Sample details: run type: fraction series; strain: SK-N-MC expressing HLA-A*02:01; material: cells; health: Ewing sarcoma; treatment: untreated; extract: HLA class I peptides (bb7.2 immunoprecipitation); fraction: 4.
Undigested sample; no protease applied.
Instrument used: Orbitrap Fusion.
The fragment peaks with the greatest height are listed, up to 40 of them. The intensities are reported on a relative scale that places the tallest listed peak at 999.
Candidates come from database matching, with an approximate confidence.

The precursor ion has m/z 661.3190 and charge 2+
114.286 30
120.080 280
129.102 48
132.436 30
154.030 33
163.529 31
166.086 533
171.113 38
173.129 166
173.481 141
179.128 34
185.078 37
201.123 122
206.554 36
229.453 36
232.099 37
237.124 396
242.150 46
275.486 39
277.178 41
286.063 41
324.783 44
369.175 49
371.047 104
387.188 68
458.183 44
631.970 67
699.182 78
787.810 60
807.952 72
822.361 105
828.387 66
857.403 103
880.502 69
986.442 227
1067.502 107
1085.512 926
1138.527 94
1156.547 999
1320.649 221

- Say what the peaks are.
  166.086	y1
237.124	y2
822.361	y7
201.123	b2
387.188	b4
857.403	b8
986.442	b9
1085.512	b10
1156.547	b11
369.175	b4-H2O
1067.502	b10-H2O
1138.527	b11-H2O
173.129	a2
171.113	int VA
242.150	int LQ
120.080	imm F

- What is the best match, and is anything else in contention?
  SLADLQNDEVAF - 99%

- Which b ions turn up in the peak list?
  b2, b4, b8, b9, b10 and b11.